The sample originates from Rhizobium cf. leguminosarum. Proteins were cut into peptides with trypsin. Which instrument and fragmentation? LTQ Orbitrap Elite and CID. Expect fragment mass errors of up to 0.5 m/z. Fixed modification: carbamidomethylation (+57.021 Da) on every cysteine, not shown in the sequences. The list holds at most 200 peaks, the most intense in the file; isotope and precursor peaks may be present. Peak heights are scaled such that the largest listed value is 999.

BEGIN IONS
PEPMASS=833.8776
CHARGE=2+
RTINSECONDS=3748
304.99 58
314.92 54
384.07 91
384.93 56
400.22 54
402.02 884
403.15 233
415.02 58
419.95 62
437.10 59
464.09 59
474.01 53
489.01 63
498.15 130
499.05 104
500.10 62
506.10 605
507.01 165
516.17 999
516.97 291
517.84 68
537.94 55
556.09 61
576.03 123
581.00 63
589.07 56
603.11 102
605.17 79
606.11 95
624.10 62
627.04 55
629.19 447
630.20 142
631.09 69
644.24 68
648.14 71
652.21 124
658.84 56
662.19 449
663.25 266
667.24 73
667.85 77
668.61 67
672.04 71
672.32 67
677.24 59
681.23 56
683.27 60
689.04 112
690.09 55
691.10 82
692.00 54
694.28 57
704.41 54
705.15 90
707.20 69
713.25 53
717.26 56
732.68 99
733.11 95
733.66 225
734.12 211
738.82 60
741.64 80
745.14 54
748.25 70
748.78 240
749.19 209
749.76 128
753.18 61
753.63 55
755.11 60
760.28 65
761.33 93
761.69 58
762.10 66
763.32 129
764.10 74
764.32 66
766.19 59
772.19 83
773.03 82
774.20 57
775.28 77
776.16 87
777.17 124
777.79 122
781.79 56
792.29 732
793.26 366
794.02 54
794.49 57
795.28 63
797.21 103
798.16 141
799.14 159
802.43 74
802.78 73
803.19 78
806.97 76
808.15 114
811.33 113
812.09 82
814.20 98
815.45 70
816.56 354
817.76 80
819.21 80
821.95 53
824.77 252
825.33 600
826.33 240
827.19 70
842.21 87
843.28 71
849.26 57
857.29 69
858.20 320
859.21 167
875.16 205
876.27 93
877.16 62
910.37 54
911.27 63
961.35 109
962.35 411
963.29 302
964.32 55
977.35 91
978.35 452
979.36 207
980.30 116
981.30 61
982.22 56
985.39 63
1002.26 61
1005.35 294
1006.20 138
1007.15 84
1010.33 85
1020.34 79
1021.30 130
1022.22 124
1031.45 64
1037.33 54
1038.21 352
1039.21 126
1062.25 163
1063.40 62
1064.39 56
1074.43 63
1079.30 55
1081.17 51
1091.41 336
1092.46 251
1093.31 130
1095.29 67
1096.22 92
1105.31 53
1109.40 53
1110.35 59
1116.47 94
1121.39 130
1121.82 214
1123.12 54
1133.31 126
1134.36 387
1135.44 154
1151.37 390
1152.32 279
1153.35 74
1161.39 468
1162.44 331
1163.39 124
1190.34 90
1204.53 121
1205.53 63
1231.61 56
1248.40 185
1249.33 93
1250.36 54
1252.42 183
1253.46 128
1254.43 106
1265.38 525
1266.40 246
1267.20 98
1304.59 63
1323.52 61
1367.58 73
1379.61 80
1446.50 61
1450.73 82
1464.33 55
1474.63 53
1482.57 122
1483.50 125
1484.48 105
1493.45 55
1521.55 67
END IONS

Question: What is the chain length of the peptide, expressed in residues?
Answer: Residues: 14.

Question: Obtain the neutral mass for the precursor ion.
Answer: 1665.741 Da, found by subtracting 1.00728 from the m/z and multiplying the difference by 2.

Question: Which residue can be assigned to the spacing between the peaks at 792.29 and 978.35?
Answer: The match is tryptophan (W): gap 186.06, residue mass 186.08.

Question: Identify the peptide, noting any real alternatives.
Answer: IADDCNWYINPTGK, 0.99

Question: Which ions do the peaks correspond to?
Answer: 516.17 y5+ | 402.02 y4+ | 792.29 y7+ | 1265.38 b10+ | 978.35 y8+ | 629.19 y6+ | 1151.37 b9+ | 1134.36 b9-NH3+ | 793.26 y7+ iso1 | 1038.21 b8+ | 858.20 b7-NH3+ | 516.97 y5+ iso1 | 1152.32 b9+ iso1 | 824.77 precursor-H2O++ | 1266.40 b10+ iso1 | 403.15 y4+ iso1 | 979.36 y8+ iso1 | 875.16 b7+ | 1248.40 b10-NH3+ | 1252.42 y10+ | 859.21 b7-NH3+ iso1 | 1135.44 b9-NH3+ iso1 | 630.20 y6+ iso1 | 498.15 y5-H2O+ | 1253.46 y10+ iso1 | 1039.21 b8+ iso1 | 1133.31 b9-H2O+ | 1483.50 y12+ iso1 | 777.17 y13++ | 1482.57 y12+ | 689.04 b6+ | 961.35 y8-NH3+ | 1249.33 b10-NH3+ iso1 | 876.27 b7+ iso1 | 384.07 y4-H2O+ | 741.64 y12++ | 1020.34 b8-H2O+ | 775.28 y7-NH3+ | 672.04 b6-NH3+ | 857.29 b7-H2O+ | 1074.43 y9-H2O+ | 1446.50 b12-NH3+ | 415.02 b4+ | 304.99 y3+ | 690.09 b6+ iso1

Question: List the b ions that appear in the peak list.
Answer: b4, b6, b7, b8, b9 and b10.

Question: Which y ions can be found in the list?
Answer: y3, y4, y5, y6, y7, y8, y10, y12 and y13.

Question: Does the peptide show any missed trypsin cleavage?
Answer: There are none.